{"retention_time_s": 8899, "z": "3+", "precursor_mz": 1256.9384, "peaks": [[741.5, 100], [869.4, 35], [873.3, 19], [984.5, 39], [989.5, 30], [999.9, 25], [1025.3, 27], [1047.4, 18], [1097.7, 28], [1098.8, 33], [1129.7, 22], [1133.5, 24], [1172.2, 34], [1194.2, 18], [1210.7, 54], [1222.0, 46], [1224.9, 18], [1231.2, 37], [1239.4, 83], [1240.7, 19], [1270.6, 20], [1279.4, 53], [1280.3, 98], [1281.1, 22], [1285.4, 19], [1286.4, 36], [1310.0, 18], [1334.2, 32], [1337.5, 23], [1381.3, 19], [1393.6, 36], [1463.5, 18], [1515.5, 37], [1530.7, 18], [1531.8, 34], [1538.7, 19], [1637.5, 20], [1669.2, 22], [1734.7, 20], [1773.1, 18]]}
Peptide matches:
* [+229.1629]-MPGQTEDPAELMLENYDTMYLLDQPVLEQR - fairly high
Precursor mass error: -0.0 ppm; Intensity explained: 39%; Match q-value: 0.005; Source protein: Ribosomal biogenesis protein LAS1L (LAS1L, Q9Y4W2); Residues: 655-684; Stretches of unproven order: M1-E6, D7-E14, N15-Y16, D17-T18, M19-Y20, P25-L27, E28-R30
Labelled peaks: 741.5 y6, 869.4 y7, 873.3 b6, 984.5 y8, 999.9 y16^2, 1025.3 b16^2, 1097.7 y9, 1133.5 b18^2, 1210.7 y10, 1280.3 b20^2, 1393.6 b22^2, 1669.2 b27^2

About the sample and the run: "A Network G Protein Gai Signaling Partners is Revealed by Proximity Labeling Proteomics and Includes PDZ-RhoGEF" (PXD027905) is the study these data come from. Origin (species): Homo sapiens. Protein cleavage by trypsin. For these measurements the instrument was Orbitrap Fusion and fragmentation was done by CID. Expect fragment mass errors of up to 0.5 m/z.